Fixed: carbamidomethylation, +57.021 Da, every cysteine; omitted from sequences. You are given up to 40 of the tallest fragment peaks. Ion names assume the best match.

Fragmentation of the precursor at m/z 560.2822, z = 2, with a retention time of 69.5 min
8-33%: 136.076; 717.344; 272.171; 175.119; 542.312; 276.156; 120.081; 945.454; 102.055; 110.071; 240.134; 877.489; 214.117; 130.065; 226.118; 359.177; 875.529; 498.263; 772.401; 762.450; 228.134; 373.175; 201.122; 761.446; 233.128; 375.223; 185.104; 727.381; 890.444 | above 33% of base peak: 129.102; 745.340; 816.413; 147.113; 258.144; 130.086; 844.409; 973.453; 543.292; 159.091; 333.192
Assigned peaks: E immonium 102.055, y1-H2O+ 129.102, y1-NH3+ 130.086, Y immonium 136.076, y1+ 147.113, W immonium 159.091, b1+ 185.104, y2-H2O+ 258.144, y2+ 276.156, b6++ 373.175, y3+ 375.223, y4-H2O+ 543.292, a6+ 717.344, b6+ 745.340, y7+ 772.401, a7+ 816.413, b7+ 844.409, a8+ 945.454, b8+ 973.453
Peptide call: [Formyl]-RYPGGWVEK (confidence 0.85)
PTMs: formylation on the N-terminus
Elemental formula: C52H74N14O14
Monoisotopic mass: 1118.5509 Da
Matched intensity: 68%
Taxon: Mus musculus
Precursor neutral mass: 1118.550 Da

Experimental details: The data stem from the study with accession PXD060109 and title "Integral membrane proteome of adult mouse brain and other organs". The origin of the sample is Mus musculus. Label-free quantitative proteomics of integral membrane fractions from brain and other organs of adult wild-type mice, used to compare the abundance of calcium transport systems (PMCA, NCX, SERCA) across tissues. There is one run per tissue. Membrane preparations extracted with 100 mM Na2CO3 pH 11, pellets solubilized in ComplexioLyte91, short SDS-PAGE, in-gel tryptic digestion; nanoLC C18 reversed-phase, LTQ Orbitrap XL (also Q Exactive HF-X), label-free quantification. Sample conditions: genotype: wild type; material: skeletal muscle; extract: integral membrane fraction (carbonate-extracted); time: adult. The peptides come from proteins digested with trypsin.